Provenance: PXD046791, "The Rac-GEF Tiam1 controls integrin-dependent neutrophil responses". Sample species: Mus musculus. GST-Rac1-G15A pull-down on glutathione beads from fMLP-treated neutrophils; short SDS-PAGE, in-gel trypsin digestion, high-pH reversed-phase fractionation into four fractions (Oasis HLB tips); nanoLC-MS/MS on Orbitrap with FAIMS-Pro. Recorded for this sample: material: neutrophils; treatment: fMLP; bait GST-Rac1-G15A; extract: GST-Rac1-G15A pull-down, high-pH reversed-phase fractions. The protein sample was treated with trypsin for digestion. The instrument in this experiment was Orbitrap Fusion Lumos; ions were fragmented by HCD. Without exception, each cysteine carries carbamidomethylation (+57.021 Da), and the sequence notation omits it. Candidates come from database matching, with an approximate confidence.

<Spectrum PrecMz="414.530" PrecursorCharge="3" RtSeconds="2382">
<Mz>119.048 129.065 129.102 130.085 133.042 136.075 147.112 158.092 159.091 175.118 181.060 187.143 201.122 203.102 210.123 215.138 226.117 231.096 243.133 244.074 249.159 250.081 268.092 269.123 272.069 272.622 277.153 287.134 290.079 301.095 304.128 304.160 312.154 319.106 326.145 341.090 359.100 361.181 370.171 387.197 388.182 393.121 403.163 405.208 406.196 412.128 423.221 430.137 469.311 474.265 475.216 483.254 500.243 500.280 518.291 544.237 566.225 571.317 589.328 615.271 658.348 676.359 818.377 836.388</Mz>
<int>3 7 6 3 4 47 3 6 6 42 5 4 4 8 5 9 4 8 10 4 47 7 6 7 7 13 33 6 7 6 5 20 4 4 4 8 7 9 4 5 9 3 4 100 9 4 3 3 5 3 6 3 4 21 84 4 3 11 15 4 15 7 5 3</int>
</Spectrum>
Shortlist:
  YLECSALTQ(deam)R (0.99)
Mods: deamidation on Q9; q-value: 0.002; Order taken from the database: Y1-L2
Peak identities: 405.208 is y3 | 518.291 is y4 | 136.075 is immonium Y | 249.159 is a2 | 175.118 is y1 | 277.153 is b2 | 500.280 is y4-H2O | 304.160 is y2 | 589.328 is y5 | 658.348 is y6-H2O | 571.317 is y5-H2O | 243.133 is internal LE | 388.182 is b3-H2O | 406.196 is b3 | 215.138 is internal LT | 231.096 is internal TQ(deam) | 203.102 is internal TQ(deam)-CO | 272.069 is internal EC-H2O | 676.359 is y6 | 290.079 is internal EC | 287.134 is y2-NH3 | 301.095 is internal CSA-H2O | 158.092 is y1-NH3 | 818.377 is y7-H2O | 387.197 is y3-H2O | 319.106 is internal CSA | 133.042 is immonium C(cam) | 403.163 is internal LEC | 187.143 is internal LT-CO | 566.225 is b4 | 836.388 is y7